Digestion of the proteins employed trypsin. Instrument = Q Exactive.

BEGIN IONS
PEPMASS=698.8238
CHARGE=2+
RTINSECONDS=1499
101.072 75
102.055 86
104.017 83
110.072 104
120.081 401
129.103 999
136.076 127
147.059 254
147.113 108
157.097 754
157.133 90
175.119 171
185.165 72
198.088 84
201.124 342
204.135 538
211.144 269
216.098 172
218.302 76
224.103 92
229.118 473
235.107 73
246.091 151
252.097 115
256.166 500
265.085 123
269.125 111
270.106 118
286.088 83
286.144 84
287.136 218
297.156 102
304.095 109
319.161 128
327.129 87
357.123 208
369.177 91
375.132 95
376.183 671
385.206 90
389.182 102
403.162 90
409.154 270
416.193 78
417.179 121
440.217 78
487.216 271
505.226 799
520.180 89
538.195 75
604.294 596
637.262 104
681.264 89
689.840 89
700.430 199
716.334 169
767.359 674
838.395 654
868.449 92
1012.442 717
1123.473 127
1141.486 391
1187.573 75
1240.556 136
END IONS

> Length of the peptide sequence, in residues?
Length: 13 residues.

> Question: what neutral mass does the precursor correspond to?
A neutral mass of 1395.633 Da follows from (m/z − 1.00728) × 2.

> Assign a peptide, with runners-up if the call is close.
GVVEC(pam)AYVEGDGK [99%]

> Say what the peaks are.
102.055  immonium E
129.103  a2+
136.076  immonium Y
147.113  y1+
157.097  b2+
201.124  int VE-CO
204.135  y2+
229.118  int VE
235.107  int AY
246.091  int C(pam)A
256.166  b3+
286.088  int EC(pam)-H2O
304.095  int EC(pam)
319.161  y3+
357.123  int EC(pam)A-H2O
375.132  int EC(pam)A
376.183  y4+
385.206  b4+
403.162  int VEC(pam)
409.154  int C(pam)AY
487.216  y5-H2O+
505.226  y5+
538.195  int EC(pam)AY
604.294  y6+
767.359  y7+
838.395  y8+
1012.442  y9+
1123.473  y10-H2O+
1141.486  y10+
1240.556  y11+

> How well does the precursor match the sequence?
The mass error is -0.7 ppm, as the calculated m/z is 698.8243.

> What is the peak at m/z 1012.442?
Identity of m/z 1012.442: y9+ - the last 9 residues (CAYVEGDGK), charge 1+.